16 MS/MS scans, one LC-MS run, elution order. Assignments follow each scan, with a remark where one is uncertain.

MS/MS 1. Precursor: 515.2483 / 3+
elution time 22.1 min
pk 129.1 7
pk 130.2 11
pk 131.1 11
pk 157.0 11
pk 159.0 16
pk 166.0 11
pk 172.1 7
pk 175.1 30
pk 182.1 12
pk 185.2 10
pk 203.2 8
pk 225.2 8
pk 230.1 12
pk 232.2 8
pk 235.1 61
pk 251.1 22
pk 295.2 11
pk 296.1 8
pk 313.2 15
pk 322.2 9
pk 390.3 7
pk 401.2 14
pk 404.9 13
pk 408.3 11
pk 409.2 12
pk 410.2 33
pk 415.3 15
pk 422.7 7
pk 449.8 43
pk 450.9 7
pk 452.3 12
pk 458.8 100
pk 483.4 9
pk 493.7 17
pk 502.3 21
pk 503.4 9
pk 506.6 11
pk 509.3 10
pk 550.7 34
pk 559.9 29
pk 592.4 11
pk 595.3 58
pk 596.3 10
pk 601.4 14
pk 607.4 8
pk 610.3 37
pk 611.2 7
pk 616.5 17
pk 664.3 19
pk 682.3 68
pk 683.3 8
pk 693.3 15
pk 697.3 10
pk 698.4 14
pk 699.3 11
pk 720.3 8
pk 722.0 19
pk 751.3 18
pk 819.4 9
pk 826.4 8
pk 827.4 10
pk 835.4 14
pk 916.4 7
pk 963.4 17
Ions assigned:
550.7,y10^2+ or b11^2+
175.1,y1
502.3,y5
722.0,y14^2+
963.4,y9
159.0,b2
313.2,y3-H2O
693.3,y13^2+
835.4,y8
601.4,y11^2+
230.1,b3
592.4,y11-H2O^2+
509.3,p-H2O^3+
503.4,y5 M+1
232.2,y2
720.3,y7
607.4,b12^2+
172.1,b4^2+
Call: TGAITHQDSMGNVGR (confidence 99%)

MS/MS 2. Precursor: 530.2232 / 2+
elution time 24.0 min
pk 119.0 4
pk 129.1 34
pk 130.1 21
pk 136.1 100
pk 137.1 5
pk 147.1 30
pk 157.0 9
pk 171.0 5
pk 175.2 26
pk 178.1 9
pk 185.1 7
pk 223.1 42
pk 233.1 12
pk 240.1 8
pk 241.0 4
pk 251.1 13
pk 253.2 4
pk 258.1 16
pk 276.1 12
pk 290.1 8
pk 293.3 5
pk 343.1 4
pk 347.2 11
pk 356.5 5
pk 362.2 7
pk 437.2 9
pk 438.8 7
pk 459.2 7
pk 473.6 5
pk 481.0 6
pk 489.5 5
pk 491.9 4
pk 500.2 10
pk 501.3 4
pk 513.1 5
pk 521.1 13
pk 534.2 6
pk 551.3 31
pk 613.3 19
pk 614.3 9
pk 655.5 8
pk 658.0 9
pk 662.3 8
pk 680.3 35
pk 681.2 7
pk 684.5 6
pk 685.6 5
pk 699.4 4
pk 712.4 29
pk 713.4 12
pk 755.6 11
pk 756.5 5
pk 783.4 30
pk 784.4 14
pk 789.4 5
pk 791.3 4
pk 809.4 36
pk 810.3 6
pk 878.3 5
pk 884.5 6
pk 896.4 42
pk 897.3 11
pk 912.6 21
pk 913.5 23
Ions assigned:
896.4,y7
223.1,a2
809.4,y6
680.3,y5
551.3,y4
175.2,y1
521.1,p-H2O^2+
251.1,b2
276.1,y4^2+
233.1,b2-H2O
897.3,y7 M+1
157.0,y1-H2O
437.2,y3
290.1,y2
662.3,y5-H2O
681.2,y5 M+1
362.2,b3-H2O
810.3,y6 M+1
534.2,y4-NH3
878.3,y7-H2O
791.3,y6-H2O
Call: YSEENFDR (confidence 99%)

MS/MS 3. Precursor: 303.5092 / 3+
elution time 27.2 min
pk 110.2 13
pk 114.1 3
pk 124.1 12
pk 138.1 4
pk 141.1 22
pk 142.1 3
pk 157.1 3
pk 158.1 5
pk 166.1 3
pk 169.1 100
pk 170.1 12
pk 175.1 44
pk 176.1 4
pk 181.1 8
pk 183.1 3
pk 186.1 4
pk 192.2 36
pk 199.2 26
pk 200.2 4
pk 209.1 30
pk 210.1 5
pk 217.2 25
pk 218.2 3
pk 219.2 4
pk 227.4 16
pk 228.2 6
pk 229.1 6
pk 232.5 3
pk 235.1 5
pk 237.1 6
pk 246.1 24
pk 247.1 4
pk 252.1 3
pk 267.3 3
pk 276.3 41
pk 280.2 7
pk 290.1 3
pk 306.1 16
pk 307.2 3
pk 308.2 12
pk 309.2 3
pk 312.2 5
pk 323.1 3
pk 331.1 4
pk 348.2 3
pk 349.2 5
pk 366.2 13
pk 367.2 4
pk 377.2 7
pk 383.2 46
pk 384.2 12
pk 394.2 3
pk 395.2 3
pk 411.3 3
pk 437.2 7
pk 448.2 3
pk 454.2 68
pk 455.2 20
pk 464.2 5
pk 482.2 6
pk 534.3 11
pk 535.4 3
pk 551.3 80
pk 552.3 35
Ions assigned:
551.3,y5
454.2,y4
383.2,y3
175.1,y1
276.3,y5^2+
192.2,y3^2+
552.3,y5 M+1
199.2,a2
246.1,y2
366.2,y3-NH3
384.2,y3 M+1
367.2,y3-NH3 M+1
Call: LLMPAHAR (confidence 95%)

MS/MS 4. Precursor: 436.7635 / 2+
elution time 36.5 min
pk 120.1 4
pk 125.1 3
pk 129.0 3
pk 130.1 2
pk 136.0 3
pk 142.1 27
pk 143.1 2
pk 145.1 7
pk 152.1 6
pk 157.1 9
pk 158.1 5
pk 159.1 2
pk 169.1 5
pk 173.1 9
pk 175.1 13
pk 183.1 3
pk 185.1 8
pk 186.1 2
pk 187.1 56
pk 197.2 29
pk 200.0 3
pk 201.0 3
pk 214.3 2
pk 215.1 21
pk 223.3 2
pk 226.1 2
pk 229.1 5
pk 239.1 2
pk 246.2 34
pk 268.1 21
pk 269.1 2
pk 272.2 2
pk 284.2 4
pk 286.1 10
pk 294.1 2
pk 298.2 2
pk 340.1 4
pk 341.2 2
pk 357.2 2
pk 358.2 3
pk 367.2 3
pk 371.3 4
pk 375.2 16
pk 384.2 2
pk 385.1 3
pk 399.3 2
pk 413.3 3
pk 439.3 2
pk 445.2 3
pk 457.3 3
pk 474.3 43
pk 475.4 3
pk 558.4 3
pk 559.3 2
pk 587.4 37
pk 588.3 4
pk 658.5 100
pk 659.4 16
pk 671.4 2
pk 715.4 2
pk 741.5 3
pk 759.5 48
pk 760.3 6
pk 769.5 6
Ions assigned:
658.5,y6
187.1,a2
759.5,y7
474.3,y4
587.4,y5
246.2,y2
197.2,b2-H2O
215.1,b2
268.1,b3-H2O
375.2,y3
659.4,y6 M+1
175.1,y1
286.1,b3
157.1,y1-H2O
760.3,y7 M+1
588.3,y5 M+1
457.3,y4-NH3
358.2,y3-NH3
741.5,y7-H2O
475.4,y4 M+1
399.3,b4
Call: ITALVEAR (confidence 99%)

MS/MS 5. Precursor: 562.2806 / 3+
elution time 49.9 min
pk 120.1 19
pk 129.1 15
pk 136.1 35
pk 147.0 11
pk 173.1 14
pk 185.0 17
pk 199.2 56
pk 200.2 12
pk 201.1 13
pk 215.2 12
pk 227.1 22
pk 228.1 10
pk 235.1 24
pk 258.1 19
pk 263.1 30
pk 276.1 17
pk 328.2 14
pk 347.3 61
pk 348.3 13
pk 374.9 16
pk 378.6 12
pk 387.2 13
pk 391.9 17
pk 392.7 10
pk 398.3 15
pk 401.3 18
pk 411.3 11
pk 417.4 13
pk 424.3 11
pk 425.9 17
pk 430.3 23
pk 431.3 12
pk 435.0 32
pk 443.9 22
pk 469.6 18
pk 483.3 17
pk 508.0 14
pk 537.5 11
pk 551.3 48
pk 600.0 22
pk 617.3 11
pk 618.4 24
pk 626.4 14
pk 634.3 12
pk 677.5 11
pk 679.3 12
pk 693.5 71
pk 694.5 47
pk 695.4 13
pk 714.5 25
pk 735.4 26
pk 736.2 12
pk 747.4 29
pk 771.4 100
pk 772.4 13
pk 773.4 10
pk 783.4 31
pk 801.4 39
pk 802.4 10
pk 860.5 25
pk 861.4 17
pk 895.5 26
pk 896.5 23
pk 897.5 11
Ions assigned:
771.4,y6
551.3,y4
801.4,b7
136.1,immonium Y
783.4,b7-H2O
735.4,y12^2+
714.5,y5 or b6
600.0,y10^2+
120.1,immonium F
401.3,b7^2+
276.1,y2
129.1,y1-H2O
387.2,y3-NH3
772.4,y6 M+1
147.0,y1
802.4,b7 M+1
Call: SQDRINSLGYFQEK (confidence 98%)

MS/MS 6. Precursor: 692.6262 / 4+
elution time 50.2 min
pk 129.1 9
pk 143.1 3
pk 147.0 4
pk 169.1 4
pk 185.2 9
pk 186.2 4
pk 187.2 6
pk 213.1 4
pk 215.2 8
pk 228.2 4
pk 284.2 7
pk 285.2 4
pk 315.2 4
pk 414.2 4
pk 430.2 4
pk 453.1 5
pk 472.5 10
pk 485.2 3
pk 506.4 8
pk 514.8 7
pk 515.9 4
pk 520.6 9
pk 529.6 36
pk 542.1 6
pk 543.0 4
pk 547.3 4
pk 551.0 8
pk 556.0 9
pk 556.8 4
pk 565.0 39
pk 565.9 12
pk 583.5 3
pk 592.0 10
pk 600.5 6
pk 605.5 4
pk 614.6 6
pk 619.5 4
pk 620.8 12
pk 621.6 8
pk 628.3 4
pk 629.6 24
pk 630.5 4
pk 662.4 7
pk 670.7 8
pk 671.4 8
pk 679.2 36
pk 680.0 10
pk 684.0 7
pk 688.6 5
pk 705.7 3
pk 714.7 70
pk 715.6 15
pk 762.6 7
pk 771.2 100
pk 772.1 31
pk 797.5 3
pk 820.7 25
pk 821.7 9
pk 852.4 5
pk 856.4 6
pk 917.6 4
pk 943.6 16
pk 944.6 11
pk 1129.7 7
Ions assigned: none
Call: none found

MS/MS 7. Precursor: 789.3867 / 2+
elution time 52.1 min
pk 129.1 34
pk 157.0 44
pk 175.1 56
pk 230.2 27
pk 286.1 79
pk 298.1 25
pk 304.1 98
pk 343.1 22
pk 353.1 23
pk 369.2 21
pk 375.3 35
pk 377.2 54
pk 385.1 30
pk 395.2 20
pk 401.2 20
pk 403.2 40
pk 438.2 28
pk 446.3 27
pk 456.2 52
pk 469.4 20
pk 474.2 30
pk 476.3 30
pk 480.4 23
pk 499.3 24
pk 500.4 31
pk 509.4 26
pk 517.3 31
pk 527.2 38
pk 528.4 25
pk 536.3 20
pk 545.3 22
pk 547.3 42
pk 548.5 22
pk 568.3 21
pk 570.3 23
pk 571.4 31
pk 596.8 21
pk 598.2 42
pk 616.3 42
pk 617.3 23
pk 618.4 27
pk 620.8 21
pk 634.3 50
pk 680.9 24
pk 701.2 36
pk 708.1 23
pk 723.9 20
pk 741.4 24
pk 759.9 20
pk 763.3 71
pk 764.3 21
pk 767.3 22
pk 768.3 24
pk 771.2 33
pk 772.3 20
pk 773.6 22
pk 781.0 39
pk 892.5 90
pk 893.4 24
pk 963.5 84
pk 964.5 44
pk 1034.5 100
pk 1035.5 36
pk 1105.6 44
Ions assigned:
304.1,b3
286.1,b3-H2O
175.1,y1 or b2
377.2,y3
456.2,b5-H2O
634.3,y6
157.0,b2-H2O or y1-H2O
547.3,y5
598.2,b7-H2O
616.3,b7
403.2,b4
527.2,b6-H2O
517.3,y10^2+ or a6
474.2,b5
385.1,b4-H2O
476.3,y4
446.3,y8^2+ or a5
545.3,b6
Call: SSEVAAAAEQSAVAMR (confidence 98%)

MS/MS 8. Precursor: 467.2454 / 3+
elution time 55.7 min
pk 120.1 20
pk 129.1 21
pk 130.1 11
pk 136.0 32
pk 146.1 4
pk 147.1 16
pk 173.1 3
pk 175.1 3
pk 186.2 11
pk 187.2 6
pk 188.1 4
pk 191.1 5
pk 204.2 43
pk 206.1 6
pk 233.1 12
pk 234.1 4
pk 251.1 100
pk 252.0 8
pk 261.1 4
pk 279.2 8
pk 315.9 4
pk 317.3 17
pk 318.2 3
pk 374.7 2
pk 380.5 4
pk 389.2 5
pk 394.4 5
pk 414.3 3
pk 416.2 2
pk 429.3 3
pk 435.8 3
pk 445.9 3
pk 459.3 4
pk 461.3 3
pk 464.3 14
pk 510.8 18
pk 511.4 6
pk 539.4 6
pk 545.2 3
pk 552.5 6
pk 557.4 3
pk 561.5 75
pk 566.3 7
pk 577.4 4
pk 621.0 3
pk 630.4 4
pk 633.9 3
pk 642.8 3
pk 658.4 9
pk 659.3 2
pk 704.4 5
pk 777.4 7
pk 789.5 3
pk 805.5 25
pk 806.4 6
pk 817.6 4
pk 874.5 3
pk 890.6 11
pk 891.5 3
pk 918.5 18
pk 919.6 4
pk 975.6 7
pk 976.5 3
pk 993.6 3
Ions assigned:
251.1,a2
561.5,y10^2+
204.2,y2
136.0,immonium Y
805.5,b7-H2O
129.1,y1-H2O
120.1,immonium F
510.8,y9^2+
918.5,b8-H2O
317.3,y3
147.1,y1
464.3,y4
233.1,y4^2+
186.2,y2-H2O
279.2,b2
919.6,b8-H2O M+1
261.1,b2-H2O
577.4,y5
789.5,y7-H2O
Call: DYTGRETLFLGK (confidence 98%)

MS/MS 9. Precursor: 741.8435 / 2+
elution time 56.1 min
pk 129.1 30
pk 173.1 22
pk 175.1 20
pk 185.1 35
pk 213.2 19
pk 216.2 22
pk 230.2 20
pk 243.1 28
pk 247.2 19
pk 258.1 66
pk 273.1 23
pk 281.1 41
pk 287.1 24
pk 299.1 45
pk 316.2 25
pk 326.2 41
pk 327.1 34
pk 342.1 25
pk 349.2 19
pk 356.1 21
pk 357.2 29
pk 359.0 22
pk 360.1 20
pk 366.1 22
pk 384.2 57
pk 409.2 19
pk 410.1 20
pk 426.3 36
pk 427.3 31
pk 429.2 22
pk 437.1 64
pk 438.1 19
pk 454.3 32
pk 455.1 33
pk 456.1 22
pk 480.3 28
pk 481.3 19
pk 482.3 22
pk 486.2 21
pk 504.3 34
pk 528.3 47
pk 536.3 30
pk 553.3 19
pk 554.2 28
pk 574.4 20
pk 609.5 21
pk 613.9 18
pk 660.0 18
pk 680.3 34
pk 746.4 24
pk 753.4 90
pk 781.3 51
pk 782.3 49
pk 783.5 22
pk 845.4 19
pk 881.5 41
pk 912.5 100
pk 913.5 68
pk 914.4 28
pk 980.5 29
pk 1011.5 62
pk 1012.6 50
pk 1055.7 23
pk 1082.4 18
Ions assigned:
912.5,y8
913.5,y8 M+1
1011.5,y9
384.2,b5-NH3
781.3,y7
1012.6,y9 M+1
326.2,b4-H2O
680.3,y6
455.1,b6-NH3
454.3,b6-H2O
129.1,b2
480.3,y4
554.2,b7-NH3
316.2,a4
230.2,b3
553.3,b7-H2O
349.2,y3
1082.4,y10
Call: GATNGAVMTAEMAMK (confidence 99%)

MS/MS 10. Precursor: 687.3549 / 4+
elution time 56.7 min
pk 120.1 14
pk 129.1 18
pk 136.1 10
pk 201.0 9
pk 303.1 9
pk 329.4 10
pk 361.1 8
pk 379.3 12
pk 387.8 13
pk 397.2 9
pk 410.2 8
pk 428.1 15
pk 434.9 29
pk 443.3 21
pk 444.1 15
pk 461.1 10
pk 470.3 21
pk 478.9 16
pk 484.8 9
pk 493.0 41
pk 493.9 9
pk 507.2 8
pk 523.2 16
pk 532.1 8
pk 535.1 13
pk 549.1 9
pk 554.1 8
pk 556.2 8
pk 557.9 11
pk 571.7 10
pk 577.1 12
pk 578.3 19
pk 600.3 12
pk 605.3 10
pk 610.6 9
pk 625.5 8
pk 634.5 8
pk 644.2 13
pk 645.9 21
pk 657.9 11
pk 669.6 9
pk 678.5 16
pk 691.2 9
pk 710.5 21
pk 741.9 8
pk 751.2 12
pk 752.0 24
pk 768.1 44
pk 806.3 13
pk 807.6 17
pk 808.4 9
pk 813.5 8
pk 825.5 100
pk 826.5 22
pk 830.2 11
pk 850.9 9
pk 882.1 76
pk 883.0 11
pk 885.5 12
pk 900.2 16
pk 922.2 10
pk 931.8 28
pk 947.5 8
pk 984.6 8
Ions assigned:
825.5,y16^2+
882.1,y17^2+
768.1,y15^2+
493.0,b9^2+
931.8,y18^2+
645.9,y13^2+
710.5,y14^2+
443.3,b8^2+
129.1,y1-H2O
806.3,y8
885.5,b8
379.3,b7^2+
136.1,immonium Y
984.6,b9
410.2,b4
Call: SGKHIYAQVIDDEAGRTVASASTLEK (confidence 99%)

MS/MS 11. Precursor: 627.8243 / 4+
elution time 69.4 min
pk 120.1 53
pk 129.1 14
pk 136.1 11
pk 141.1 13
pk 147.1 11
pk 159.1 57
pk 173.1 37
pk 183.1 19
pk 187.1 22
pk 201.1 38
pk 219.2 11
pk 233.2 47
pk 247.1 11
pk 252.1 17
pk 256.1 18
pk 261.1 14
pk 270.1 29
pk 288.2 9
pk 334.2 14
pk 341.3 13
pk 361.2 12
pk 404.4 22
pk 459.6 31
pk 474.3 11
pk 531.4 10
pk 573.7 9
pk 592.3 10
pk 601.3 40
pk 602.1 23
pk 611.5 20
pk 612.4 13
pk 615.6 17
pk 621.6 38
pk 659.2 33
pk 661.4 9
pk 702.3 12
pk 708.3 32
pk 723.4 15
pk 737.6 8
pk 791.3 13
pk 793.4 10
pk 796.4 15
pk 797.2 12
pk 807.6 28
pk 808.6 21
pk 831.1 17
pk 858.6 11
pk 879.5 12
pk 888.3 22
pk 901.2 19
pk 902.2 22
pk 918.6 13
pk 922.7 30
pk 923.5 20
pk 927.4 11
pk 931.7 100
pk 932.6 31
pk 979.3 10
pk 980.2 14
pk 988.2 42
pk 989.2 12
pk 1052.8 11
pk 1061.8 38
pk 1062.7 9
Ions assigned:
931.7,y16^2+
120.1,immonium F
988.2,y17^2+
201.1,b2
1061.8,y18^2+
621.6,y16^3+
173.1,a2
659.2,y17^3+
708.3,y18^3+
270.1,b3-H2O
807.6,y7
888.3,y15^2+
404.4,y7^2+
611.5,y5
183.1,b2-H2O
831.1,y14^2+
723.4,y12^2+
129.1,y1-H2O
918.6,y8-NH3
361.2,y3
147.1,y1
474.3,y4
288.2,b3
Call: LSSVFLSNTNHEEDQPVHLTLK (confidence 95%)

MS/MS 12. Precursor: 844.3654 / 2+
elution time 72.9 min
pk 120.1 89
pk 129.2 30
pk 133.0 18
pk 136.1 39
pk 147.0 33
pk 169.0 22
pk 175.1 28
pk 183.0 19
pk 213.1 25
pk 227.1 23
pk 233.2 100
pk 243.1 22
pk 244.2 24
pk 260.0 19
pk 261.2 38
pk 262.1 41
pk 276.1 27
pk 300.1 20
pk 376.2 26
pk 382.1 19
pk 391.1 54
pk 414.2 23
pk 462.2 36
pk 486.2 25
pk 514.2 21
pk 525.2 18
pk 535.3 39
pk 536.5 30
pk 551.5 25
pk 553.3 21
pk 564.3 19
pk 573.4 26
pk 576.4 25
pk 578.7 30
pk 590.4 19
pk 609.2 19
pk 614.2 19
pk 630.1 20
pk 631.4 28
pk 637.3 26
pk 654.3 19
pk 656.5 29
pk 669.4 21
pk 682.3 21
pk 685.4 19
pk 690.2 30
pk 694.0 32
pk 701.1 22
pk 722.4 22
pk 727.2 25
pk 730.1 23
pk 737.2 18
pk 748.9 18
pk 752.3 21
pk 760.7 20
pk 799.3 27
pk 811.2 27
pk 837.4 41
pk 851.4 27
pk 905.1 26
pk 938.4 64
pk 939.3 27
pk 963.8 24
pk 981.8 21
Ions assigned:
233.2,a2
120.1,immonium F
938.4,y8
262.1,y2
837.4,b7
261.2,b2
462.2,y4
147.0,y1
129.2,y1-H2O
851.4,y7
939.3,y8 M+1
376.2,b3
722.4,y6
243.1,b2-H2O
Call: LFDC(cam)DVSEMESLDK (confidence 95%)

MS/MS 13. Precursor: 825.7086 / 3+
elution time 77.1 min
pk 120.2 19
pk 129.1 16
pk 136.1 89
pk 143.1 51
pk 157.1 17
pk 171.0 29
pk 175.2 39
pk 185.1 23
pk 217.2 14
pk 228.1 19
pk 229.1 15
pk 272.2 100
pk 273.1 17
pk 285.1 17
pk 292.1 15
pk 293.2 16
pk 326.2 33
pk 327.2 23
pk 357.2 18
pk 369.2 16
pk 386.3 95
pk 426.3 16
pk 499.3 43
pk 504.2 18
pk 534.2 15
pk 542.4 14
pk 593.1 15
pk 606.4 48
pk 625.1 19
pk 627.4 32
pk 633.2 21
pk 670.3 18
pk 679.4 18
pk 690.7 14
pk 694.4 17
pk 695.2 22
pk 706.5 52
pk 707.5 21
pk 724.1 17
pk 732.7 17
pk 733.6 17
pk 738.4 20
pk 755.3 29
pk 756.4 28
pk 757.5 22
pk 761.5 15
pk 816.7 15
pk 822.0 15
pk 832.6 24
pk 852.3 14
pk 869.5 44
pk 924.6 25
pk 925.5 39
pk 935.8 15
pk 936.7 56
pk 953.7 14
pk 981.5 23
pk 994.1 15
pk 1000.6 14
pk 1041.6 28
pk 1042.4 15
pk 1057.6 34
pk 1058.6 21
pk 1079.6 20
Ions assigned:
272.2,y2
386.3,y3
136.1,immonium Y
143.1,a2
869.5,y7
499.3,y4
175.2,y1
925.5,b8
1057.6,y9
627.4,y5
755.3,y6
1058.6,y9 M+1
633.2,b6
738.4,b13^2+ or y6-NH3
120.2,immonium F
357.2,b4
694.4,y12^2+
369.2,y3-NH3
1000.6,y8
Call: AVADFEYEYQMAGMNQQINPR (confidence 99%)

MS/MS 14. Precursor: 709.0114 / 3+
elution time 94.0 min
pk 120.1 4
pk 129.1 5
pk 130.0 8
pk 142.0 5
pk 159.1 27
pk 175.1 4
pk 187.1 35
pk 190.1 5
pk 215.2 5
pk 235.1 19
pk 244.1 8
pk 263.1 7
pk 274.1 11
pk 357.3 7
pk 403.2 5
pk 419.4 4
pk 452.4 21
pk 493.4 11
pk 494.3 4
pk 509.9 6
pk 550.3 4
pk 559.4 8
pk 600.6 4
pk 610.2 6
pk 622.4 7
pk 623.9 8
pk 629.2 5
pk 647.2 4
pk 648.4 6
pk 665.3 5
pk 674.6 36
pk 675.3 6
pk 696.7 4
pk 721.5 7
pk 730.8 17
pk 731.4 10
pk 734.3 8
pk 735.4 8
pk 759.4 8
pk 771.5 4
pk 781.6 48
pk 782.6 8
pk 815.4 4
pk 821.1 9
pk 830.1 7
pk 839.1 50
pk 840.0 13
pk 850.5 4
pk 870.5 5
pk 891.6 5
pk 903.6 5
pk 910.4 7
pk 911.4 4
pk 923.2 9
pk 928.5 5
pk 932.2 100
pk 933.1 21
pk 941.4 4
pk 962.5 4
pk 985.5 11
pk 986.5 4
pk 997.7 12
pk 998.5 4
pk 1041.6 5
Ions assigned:
932.2,y15^2+
839.1,y14^2+
781.6,y13^2+
674.6,y11^2+
159.1,immonium W
452.4,y7^2+
235.1,a2
730.8,y12^2+
997.7,y16^2+
923.2,y15-H2O^2+
559.4,y9^2+
623.9,y10^2+
263.1,b2
509.9,y8^2+
903.6,y7
120.1,immonium F
175.1,y1
647.2,b5-H2O
419.4,y3
Call: MMWDTITEVDLTNRPFR (confidence 99%)

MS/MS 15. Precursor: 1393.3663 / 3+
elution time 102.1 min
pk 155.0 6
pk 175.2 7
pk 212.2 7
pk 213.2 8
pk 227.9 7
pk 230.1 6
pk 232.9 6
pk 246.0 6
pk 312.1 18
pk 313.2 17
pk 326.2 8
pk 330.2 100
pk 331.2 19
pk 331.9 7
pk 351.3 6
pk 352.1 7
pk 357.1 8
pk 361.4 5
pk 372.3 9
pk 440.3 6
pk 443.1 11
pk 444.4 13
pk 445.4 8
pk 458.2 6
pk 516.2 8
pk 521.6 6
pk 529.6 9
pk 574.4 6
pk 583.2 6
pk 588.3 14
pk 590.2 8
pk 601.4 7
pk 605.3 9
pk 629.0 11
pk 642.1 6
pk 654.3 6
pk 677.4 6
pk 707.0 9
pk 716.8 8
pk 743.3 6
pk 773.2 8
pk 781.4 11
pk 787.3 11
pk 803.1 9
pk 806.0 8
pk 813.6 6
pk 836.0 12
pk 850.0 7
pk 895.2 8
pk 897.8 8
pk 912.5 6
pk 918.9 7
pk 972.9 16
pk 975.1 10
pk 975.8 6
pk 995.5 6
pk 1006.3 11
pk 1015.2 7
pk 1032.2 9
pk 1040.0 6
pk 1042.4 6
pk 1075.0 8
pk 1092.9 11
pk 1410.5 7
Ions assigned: none
Call: none found

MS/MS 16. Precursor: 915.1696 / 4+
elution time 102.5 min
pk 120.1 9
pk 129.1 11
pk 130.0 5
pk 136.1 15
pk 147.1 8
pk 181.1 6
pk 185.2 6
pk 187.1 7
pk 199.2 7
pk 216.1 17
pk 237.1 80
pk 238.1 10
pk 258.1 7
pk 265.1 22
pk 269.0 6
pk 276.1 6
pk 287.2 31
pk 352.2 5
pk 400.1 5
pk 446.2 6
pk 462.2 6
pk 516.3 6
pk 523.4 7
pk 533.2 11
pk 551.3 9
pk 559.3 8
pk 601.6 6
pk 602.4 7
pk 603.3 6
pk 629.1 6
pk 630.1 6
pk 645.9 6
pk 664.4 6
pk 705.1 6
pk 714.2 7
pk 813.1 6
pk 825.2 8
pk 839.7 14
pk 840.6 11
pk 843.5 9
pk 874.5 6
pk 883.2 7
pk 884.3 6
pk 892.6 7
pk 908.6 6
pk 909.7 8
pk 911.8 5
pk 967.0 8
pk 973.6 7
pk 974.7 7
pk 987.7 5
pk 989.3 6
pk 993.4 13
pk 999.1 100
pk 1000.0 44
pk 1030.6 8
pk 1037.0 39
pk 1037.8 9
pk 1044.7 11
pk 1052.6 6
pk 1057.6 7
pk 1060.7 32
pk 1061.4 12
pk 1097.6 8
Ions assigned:
999.1,y24^3+
237.1,a2
1037.0,y25^3+
265.1,b2
136.1,immonium Y
839.7,y14^2+
1044.7,y17^2+
129.1,y1-H2O
533.2,b5-H2O
120.1,immonium F
551.3,b5
559.3,y5
147.1,y1
258.1,y2-H2O
892.6,y8
462.2,b4-H2O
276.1,y2
664.4,b6
446.2,y4
352.2,b3
Call: TYSQALPYFDRLDYC(cam)SPMC(cam)MEHSFVLAVEK (confidence 90%)

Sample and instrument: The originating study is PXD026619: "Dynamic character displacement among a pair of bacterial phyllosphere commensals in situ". Species listed for the study: Rhizobium sp. Leaf68 and Sphingomonas sp. Leaf257. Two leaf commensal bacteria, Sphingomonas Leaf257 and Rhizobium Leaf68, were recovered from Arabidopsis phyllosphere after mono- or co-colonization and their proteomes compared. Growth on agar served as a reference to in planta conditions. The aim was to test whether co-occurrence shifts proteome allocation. Proteins were digested with trypsin. How were the spectra acquired? On Orbitrap Fusion, using HCD. The fragment scans are low resolution (about ±0.5 m/z).